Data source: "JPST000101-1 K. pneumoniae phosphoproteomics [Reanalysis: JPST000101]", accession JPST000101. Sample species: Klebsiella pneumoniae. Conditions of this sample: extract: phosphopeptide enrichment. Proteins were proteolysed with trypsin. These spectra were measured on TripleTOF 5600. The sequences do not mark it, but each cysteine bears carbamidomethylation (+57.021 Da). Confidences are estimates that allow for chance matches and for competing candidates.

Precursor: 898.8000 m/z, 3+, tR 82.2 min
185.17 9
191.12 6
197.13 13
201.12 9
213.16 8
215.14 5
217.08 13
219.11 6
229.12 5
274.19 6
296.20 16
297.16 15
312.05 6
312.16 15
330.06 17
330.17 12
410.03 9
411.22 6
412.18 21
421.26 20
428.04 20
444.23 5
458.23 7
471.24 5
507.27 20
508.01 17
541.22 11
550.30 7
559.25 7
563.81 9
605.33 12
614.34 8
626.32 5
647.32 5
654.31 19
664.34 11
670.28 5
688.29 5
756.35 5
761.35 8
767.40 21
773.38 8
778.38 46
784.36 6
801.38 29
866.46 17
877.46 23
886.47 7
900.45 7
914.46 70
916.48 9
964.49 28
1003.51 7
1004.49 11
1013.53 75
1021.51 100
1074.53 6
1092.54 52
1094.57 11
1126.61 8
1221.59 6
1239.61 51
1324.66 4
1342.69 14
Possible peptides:
- FPAQDELIVITDIFAGSVNNEFVR - 99%
Chemical formula: C123H188N30O38; Calculated monoisotopic mass: 2693.3701 Da; Bond coverage: 18 of 23; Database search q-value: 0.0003; Neutral mass: 2693.378 Da; Residues the ladder does not order: F1-Q4, T11-D12, V23-R24
What each peak is: int(IV-CO) (185.17); int(FA-CO) (191.12); int(IT-H2O) (197.13); int(DI-CO) (201.12); int(IV) (213.16); int(IT) (215.14); int(TD) (217.08); int(FA) (219.11); int(DI) (229.12); y2 (274.19); int(PAQ) (297.16); int(ITD-H2O) (312.16); int(ITD) (330.17); int(PAQD) (412.18); y3 (421.26); b4 (444.23); int(DELI) (471.24); int(PAQDE) (541.22); y4 (550.30); b5 (559.25); y5-NH3 (647.32); int(PAQDEL) (654.31); y5 (664.34); b6-H2O (670.28); b6 (688.29); y6-NH3 (761.35); a7 (773.38); y6 (778.38); b7-NH3 (784.36); b7 (801.38); y7 (877.46); a8 (886.47); b8 (914.46); y8 (964.49); y9-H2O (1003.51); y9-NH3 (1004.49); b9 (1013.53); y9 (1021.51); y10-H2O (1074.53); y10 (1092.54); b10 (1126.61); y11-H2O (1221.59); y11 (1239.61); b12 (1342.69)